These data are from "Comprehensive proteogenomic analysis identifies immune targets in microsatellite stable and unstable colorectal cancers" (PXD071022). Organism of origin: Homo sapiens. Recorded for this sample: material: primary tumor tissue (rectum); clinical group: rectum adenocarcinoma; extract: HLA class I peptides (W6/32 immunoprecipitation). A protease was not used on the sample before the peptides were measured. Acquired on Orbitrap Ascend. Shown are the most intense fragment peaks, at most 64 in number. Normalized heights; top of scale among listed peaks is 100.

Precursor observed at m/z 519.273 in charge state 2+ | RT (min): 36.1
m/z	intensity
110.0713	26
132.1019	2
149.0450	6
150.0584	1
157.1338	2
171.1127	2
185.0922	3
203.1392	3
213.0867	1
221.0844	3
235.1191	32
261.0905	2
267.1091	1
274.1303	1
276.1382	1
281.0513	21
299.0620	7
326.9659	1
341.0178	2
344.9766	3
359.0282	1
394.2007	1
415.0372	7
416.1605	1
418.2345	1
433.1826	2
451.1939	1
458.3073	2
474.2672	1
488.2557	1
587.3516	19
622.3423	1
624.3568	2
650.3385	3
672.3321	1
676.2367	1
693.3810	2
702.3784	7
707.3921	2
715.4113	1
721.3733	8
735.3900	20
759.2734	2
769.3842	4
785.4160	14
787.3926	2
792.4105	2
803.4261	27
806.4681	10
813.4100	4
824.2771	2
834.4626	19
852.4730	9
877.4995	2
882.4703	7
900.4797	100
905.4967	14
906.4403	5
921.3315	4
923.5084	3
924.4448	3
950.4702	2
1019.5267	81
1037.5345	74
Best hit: HPTDERVAL
Estimated probability: 0.99
Share of listed intensity explained: 54%
Protein match: Kynureninase (KYNU, Q16719)
Protein positions: 23-31
Organism: Homo sapiens
Observed mass: 1036.531 Da
Residues the ladder does not order: R6-V7
Annotation:
110.0713	26	imm. H
132.1019	2	y1+
149.0450	6	?
150.0584	1	?
157.1338	2	?
171.1127	2	internal VA
185.0922	3	?
203.1392	3	y2+
213.0867	1	?
221.0844	3	?
235.1191	32	b2+
261.0905	2	?
267.1091	1	?
274.1303	1	?
276.1382	1	?
281.0513	21	?
299.0620	7	?
326.9659	1	?
341.0178	2	?
344.9766	3	?
359.0282	1	?
394.2007	1	?
415.0372	7	?
416.1605	1	?
418.2345	1	?
433.1826	2	b4-H2O+
451.1939	1	b4+
458.3073	2	y4+
474.2672	1	?
488.2557	1	?
587.3516	19	y5+
622.3423	1	?
624.3568	2	?
650.3385	3	?
672.3321	1	?
676.2367	1	?
693.3810	2	?
702.3784	7	y6+
707.3921	2	?
715.4113	1	?
721.3733	8	?
735.3900	20	?
759.2734	2	?
769.3842	4	?
785.4160	14	y7-H2O+
787.3926	2	?
792.4105	2	?
803.4261	27	y7+
806.4681	10	?
813.4100	4	?
824.2771	2	?
834.4626	19	?
852.4730	9	?
877.4995	2	?
882.4703	7	y8-H2O+
900.4797	100	y8+
905.4967	14	?
906.4403	5	b8+
921.3315	4	?
923.5084	3	?
924.4448	3	?
950.4702	2	?
1019.5267	81	?
1037.5345	74	precursor+
Likely also present: LAHREQVAL (2+), giving 715.4113 is y6+ | 735.3900 is b6+ | 834.4626 is b7+ | 852.4730 is y7+ | 905.4967 is b8+ | 923.5084 is y8+